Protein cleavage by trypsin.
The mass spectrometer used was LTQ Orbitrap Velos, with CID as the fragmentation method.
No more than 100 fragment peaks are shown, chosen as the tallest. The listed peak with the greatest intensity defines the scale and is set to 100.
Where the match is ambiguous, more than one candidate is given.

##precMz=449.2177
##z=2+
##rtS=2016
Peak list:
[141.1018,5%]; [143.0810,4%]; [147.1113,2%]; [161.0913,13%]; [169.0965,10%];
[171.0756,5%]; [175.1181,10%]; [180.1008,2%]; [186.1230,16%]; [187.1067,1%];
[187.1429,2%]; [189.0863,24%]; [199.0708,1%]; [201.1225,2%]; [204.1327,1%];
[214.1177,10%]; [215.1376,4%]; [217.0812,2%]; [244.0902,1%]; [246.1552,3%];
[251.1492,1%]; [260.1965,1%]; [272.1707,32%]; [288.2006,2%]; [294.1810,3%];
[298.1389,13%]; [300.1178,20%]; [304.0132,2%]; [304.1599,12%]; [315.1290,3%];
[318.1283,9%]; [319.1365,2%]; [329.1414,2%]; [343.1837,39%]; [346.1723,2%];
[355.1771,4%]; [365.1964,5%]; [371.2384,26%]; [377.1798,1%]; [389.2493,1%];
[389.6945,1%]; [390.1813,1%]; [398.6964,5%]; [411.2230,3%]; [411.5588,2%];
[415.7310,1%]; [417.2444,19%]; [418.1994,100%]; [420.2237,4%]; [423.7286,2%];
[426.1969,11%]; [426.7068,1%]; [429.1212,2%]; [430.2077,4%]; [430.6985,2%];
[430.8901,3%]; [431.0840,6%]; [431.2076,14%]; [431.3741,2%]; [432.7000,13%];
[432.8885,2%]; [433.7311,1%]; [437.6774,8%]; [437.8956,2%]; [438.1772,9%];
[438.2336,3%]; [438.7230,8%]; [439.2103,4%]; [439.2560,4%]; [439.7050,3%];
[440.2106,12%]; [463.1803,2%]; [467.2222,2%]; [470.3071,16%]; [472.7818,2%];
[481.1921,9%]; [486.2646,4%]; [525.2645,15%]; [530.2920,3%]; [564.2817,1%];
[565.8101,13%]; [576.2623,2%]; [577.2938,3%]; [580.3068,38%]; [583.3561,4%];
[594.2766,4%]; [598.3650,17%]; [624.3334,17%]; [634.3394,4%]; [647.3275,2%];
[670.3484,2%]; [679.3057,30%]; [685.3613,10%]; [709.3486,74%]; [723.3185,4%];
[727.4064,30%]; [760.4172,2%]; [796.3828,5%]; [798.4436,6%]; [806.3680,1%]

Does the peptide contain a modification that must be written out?
No, there is none to report.

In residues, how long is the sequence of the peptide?
The peptide has 7 residues.

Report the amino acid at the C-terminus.
Arginine, written R.

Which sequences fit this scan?
TSEYIER
Confidence: high

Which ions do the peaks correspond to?
y1 at 175.1181, y2 at 304.1599, y3 at 417.2444, y4 at 580.3068, y5 at 709.3486, y5^2 at 355.1771, y6 at 796.3828, y6^2 at 398.6964, b2 at 189.0863, b3 at 318.1283, b4 at 481.1921, b5 at 594.2766, b6 at 723.3185, y5-H2O^2 at 346.1723, y6-NH3^2 at 390.1813, b2-H2O at 171.0756, b3-H2O at 300.1178, b4-H2O at 463.1803, b5-H2O at 576.2623, a2 at 161.0913, prec-H2O^2 at 440.2106

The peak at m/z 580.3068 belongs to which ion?
Peak m/z 580.3068 -> y4: the last 4 residues (YIER), charge 1+.

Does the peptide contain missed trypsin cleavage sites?
It has none.

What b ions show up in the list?
b2, b3, b4, b5 and b6.